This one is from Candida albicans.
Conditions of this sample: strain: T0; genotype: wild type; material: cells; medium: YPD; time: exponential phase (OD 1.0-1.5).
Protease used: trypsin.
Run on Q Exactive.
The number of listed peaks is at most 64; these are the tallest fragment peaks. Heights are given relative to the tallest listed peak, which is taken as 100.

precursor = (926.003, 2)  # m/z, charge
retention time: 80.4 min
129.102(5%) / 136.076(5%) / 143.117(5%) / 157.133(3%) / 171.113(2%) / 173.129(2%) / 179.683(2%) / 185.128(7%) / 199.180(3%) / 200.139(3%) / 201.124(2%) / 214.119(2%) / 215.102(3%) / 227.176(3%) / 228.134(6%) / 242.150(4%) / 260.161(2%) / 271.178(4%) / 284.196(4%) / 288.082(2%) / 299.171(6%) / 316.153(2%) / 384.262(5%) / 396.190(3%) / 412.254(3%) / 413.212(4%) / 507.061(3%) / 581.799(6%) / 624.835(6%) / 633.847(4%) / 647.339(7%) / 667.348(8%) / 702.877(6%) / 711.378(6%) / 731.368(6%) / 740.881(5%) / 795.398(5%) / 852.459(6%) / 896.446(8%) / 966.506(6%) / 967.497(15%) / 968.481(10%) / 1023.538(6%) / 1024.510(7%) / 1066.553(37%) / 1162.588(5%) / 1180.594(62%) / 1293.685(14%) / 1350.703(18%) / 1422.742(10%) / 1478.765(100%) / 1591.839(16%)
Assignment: VDLSTAAHTAVNLGAGIIAG - 99%
Monoisotopic mass: 1849.9898 Da; Matched intensity: 79%; Bonds covered: 11 of 19; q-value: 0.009; Protein match: Mitochondrial thiamine pyrophosphate carrier 1 (MIR1, Q5AP79); Location: 207-226; Taxon: Candida albicans; Observed mass: 1849.991 Da; Order not fixed by the main ion series: V1-D2, L3-H8, I18-G20
What each peak is:
mz,ion
260.16,y3
215.10,b2
795.40,b8
896.45,b9
967.50,b10
1066.55,b11
1180.59,b12
1293.69,b13
647.34,b13++
1350.70,b14
711.38,b15++
1478.77,b16
1591.84,b17
242.15,y3-H2O
1162.59,b12-H2O
581.80,b12-H2O++
667.35,b14-NH3++
731.37,b16-NH3++
143.12,AV-CO internal
157.13,IA-CO internal
171.11,AV internal
173.13,LS-CO internal
185.13,IA internal
199.18,II-CO internal
200.14,NL-CO internal
201.12,LS internal
214.12,VN internal
227.18,II internal
228.13,NL internal
284.20,GII internal
299.17,LGAG internal
316.15,DLS internal